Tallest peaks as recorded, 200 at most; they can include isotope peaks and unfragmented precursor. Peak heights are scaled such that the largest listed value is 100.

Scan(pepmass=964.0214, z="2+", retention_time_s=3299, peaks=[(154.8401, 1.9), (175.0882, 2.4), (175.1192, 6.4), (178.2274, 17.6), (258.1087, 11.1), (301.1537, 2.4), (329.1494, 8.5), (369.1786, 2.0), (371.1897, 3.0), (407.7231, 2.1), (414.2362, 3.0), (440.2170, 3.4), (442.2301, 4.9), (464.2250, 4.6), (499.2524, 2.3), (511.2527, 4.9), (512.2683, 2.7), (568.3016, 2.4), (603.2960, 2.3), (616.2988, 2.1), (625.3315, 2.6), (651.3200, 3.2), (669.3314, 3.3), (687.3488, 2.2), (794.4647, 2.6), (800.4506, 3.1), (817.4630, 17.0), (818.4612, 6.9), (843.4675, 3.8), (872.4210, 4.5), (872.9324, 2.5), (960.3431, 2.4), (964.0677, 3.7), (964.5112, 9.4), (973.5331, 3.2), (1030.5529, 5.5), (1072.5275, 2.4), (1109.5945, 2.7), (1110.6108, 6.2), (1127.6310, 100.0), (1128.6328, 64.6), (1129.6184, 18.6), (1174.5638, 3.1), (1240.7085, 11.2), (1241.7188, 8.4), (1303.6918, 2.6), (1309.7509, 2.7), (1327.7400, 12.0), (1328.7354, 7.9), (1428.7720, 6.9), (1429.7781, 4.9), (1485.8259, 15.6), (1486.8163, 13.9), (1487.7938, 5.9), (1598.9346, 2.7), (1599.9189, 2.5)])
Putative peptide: ADAALGTSLPGGVPLSTLMR
Certainty: 99%
Modifications: none
Elemental formula: C83H143N23O27S
Error: +2.0 ppm
Explained intensity: 67%
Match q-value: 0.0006
Protein match: Uncharacterized protein (I4F81_001388, A0ACC3BLK1)
Residues: 367-386
Order taken from the database: A1-A3, P10-V13, P14-M19
Fragment matches:
- 175.1192: y_1
- 817.4630: y_7
- 1127.6310: y_11
- 1240.7085: y_12
- 1327.7400: y_13
- 1428.7720: y_14
- 1485.8259: y_15
- 258.1087: b_3
- 329.1494: b_4
- 442.2301: b_5
- 499.2524: b_6
- 1110.6108: y_11-NH3
- 1309.7509: y_13-H2O
- 669.3314: b_8-H2O
- 301.1537: a_4
- 414.2362: a_5
- 371.1897: int. DAAL
- 818.4612: y_7 isotope
- 1128.6328: y_11 isotope
- 1241.7188: y_12 isotope
- 1328.7354: y_13 isotope
- 1429.7781: y_14 isotope

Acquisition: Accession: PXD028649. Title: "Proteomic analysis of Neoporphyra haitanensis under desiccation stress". Sample origin: Pyropia haitanensis. Experimental condition: material: thalli; treatment: hydrated (control). Digestion was done with trypsin. Fragment spectra were generated by HCD and measured on Orbitrap Fusion Lumos.